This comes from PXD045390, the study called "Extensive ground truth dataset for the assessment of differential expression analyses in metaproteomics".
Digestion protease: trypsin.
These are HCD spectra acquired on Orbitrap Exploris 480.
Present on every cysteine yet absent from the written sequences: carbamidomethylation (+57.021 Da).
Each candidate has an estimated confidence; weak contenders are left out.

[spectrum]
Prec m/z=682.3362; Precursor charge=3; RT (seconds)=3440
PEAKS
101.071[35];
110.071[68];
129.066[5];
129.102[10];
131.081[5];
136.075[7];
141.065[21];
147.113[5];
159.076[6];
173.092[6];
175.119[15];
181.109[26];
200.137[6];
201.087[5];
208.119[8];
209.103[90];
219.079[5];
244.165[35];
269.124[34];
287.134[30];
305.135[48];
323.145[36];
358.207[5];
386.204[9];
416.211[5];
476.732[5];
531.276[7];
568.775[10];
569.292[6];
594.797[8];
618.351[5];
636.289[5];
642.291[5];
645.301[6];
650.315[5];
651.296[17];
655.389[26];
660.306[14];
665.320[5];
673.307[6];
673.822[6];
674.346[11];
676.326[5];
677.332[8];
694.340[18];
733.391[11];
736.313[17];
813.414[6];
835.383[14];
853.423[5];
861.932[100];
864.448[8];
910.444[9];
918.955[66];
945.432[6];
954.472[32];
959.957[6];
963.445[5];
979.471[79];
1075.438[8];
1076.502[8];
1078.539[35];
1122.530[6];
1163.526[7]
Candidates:
#1 HANPCGVATGSSLVEAYRR	0.90
Mods: only the fixed ones; Chemical formula: C85H137N29O28S; Precursor error: -2.0 ppm; Share of listed intensity explained: 49%; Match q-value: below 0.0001; Measured neutral mass: 2043.987 Da; Residues whose order the peaks leave open: P4-C5, G6-V7, A8-V14, E15-R18
Fragment assignments: 110.071 Imm-H, 136.075 Imm-Y, 173.092 int. AT, 175.119 y1, 181.109 a2, 201.087 int. EA, 209.103 b2, 305.135 b3-18, 323.145 b3, 676.326 b14^2, 677.332 y5-17, 733.391 y14^2, 736.313 b7, 853.423 y16-17^2, 861.932 y16^2, 910.444 y17-17^2, 918.955 y17^2, 954.472 y18^2
Looks chimeric with: GTQVDGIYTADPK (2+), giving 147.113 y1, 159.076 b2, 244.165 y2, 287.134 b3, 386.204 b4, 531.276 y5, 694.340 y6, 864.448 y8, 979.471 y9, 1078.539 y10